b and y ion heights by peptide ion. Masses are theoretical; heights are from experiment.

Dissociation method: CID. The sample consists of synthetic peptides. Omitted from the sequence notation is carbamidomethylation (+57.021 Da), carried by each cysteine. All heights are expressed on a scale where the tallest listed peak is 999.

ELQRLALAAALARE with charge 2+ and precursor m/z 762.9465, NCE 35
375.199 10 y3
448.272 20 b8²⁺
483.790 30 b9²⁺
488.283 20 y4
519.309 40 b10²⁺
527.294 50 b4
559.320 40 y5
575.851 10 b11²⁺
577.854 30 y11²⁺
630.357 80 y6
640.378 30 b5
641.883 60 y12²⁺
689.420 210 b13²⁺
698.425 999 y13²⁺
701.394 130 y7
711.415 30 b6
814.478 90 y8
824.499 40 b7
885.515 180 y9
895.536 60 b8
966.573 60 b9
998.599 150 y10
1037.610 80 b10
1150.694 50 b11
1221.731 50 b12

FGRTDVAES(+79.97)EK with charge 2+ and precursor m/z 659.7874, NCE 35
276.155 140 y2
289.140 50 b5²⁺
361.198 120 b3
374.193 10 b7²⁺
429.168 40 y7²⁺
438.714 40 b8²⁺
443.154 180 y3
462.246 70 b4
479.692 10 y8²⁺
557.742 210 y9²⁺
572.196 70 y4
577.273 999 b5
586.253 10 y10²⁺
643.233 410 y5
676.341 480 b6
742.302 500 y6
747.378 380 b7
857.329 20 y7
876.421 539 b8
958.377 110 y8
1043.419 50 b9
1172.462 110 b10

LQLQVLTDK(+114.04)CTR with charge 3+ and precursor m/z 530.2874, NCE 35
175.119 30 y1
242.150 260 b2
276.167 20 y2
339.671 60 y4²⁺
355.234 50 b3
397.185 60 y5²⁺
436.197 80 y3
447.709 180 y6²⁺
483.293 50 b4
504.251 210 y7²⁺
553.785 130 y8²⁺
577.332 20 b9²⁺
582.361 70 b5
617.814 130 y9²⁺
657.348 50 b10²⁺
674.356 999 y10²⁺
678.335 50 y4
695.445 70 b6
707.872 10 b11²⁺
738.385 270 y11²⁺
793.362 50 y5
796.493 20 b7
894.410 90 y6
911.520 10 b8
1007.494 40 y7
1106.562 30 y8

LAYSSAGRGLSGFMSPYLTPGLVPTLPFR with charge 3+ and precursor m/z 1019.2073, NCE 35
365.716 10 y6²⁺
419.240 100 y3
532.324 10 y4
548.829 140 y10²⁺
593.293 20 b6
599.353 60 y11²⁺
633.372 10 y5
634.325 20 b13²⁺
699.845 20 b14²⁺
730.425 779 y6
743.361 40 b15²⁺
785.953 180 y14²⁺
791.888 10 b16²⁺
806.416 30 b8
829.493 340 y7
863.437 20 b9
873.419 100 b17²⁺
894.990 30 y16²⁺
929.961 240 b18²⁺
942.577 70 y8
968.524 10 y17²⁺
976.521 80 b10
980.485 869 b19²⁺
997.034 20 y18²⁺
999.599 70 y9
1040.550 10 y19²⁺
1057.522 50 b21²⁺
1063.553 50 b11
1096.651 999 y10
1097.092 789 y20²⁺
1114.064 230 b22²⁺
1120.575 20 b12
1125.603 20 y21²⁺
1163.599 609 b23²⁺
1197.699 250 y11
1262.649 20 b25²⁺
1267.643 80 b13
1310.783 130 y12
1319.191 140 b26²⁺
1367.717 10 b27²⁺
1398.683 100 b14
1485.715 130 b15
1570.899 50 y14
1657.931 20 y15
1858.916 30 b18
1959.963 50 b19

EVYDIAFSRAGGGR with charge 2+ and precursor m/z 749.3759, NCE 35
346.183 30 y4
417.220 60 y5
439.733 30 y9²⁺
496.275 999 y10²⁺
507.209 30 b4
553.789 40 y11²⁺
620.293 20 b5
635.320 20 y12²⁺
660.354 10 y7
684.855 180 y13²⁺
807.422 20 y8
878.459 20 y9
1081.531 20 b9
1209.590 10 b11
1323.633 30 b13

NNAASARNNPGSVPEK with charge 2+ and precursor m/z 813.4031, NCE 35
300.130 30 b3
373.208 480 y3
472.277 50 y4
559.309 30 y5
577.768 20 b12²⁺
616.330 10 y6
627.303 20 b13²⁺
628.323 30 y12²⁺
663.842 20 y13²⁺
685.338 20 b7
699.360 40 y14²⁺
713.383 190 y7
740.350 20 b15²⁺
756.382 30 y15²⁺
799.381 30 b8
913.423 250 b9
941.469 20 y9
1067.498 50 b11
1097.570 30 y10
1154.530 100 b12
1168.607 20 y11
1253.598 999 b13
1255.639 70 y12
1326.676 30 y13
1479.693 30 b15

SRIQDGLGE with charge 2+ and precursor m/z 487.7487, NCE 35
148.060 70 y1
205.082 500 y2
244.140 80 b2
318.166 40 y3
329.169 20 b6²⁺
357.224 80 b3
375.187 80 y4
385.711 60 b7²⁺
414.222 100 b8²⁺
444.233 20 y8²⁺
600.310 140 b5
618.273 40 y6
657.331 90 b6
731.357 80 y7
770.416 999 b7
827.437 300 b8

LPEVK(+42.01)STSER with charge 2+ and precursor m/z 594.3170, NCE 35
211.144 30 b2
304.162 10 y2
340.187 60 b3
375.193 20 y6²⁺
391.194 50 y3
424.727 10 y7²⁺
439.255 50 b4
492.241 60 y4
537.775 999 y9²⁺
579.273 270 y5
609.361 50 b5
696.393 10 b6
749.379 260 y6
848.447 190 y7
977.490 170 y8
1013.515 10 b9
1074.543 30 y9

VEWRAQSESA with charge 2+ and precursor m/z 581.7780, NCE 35
177.087 110 y2
229.118 210 b2
306.130 30 y3
321.672 20 b5²⁺
374.683 150 y7²⁺
385.701 40 b6²⁺
393.162 250 y4
415.198 30 b3
429.217 20 b7²⁺
467.723 160 y8²⁺
493.738 260 b8²⁺
521.220 120 y5
532.244 150 y9²⁺
537.254 999 b9²⁺
571.299 150 b4
592.257 40 y6
642.336 160 b5
748.358 130 y7
770.394 979 b6
857.426 200 b7
934.438 579 y8
986.469 619 b8
1063.480 30 y9

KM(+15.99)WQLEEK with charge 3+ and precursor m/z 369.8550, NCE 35
147.113 50 y1
203.103 20 y3²⁺
231.612 210 b3²⁺
259.645 200 y4²⁺
276.138 190 b2
295.641 699 b4²⁺
323.674 60 y5²⁺
352.183 739 b5²⁺
405.198 799 y3
416.714 200 y6²⁺
462.217 150 b3
481.226 340 b7²⁺
490.231 80 y7²⁺
518.282 999 y4
590.276 400 b4
703.360 30 b5

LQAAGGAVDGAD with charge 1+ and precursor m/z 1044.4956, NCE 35
384.224 10 b4
441.246 60 b5
498.267 40 b6
547.236 20 y6
569.304 180 b7
604.257 70 y7
661.279 100 y8
668.373 340 b8
732.316 140 y9
783.400 320 b9
803.353 30 y10
840.421 150 b10
911.458 999 b11
931.412 30 y11

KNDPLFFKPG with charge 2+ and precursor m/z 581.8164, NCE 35
173.092 160 y2
243.145 30 b2
301.187 130 y3
358.172 420 b3
403.234 10 y7²⁺
448.255 70 y4
455.225 10 b4
495.774 20 b8²⁺
544.300 130 b9²⁺
568.309 60 b5
595.324 40 y5
708.408 20 y6
715.377 150 b6
805.461 709 y7
862.446 400 b7
920.488 90 y8
990.541 999 b8
1034.531 240 y9

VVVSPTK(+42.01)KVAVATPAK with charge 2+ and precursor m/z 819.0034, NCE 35
298.213 50 b3
315.203 290 y3
378.734 10 y8²⁺
385.245 40 b4
416.250 150 y4
482.297 20 b5
487.287 110 y5
526.329 30 b10²⁺
527.835 50 y10²⁺
575.863 20 b11²⁺
578.358 70 y11²⁺
583.345 70 b6
586.356 110 y6
611.382 20 b12²⁺
626.885 689 y12²⁺
657.393 150 y7
661.906 110 b13²⁺
670.401 999 y13²⁺
710.432 10 b14²⁺
719.935 859 y14²⁺
745.951 30 b15²⁺
753.451 90 b7
756.461 150 y8
769.469 150 y15²⁺
881.545 40 b8
884.556 170 y9
980.614 100 b9
1051.651 140 b10
1054.662 60 y10
1150.719 170 b11
1155.710 70 y11
1221.757 150 b12
1252.762 579 y12
1322.804 340 b13
1339.794 390 y13
1438.863 120 y14
1490.894 60 b15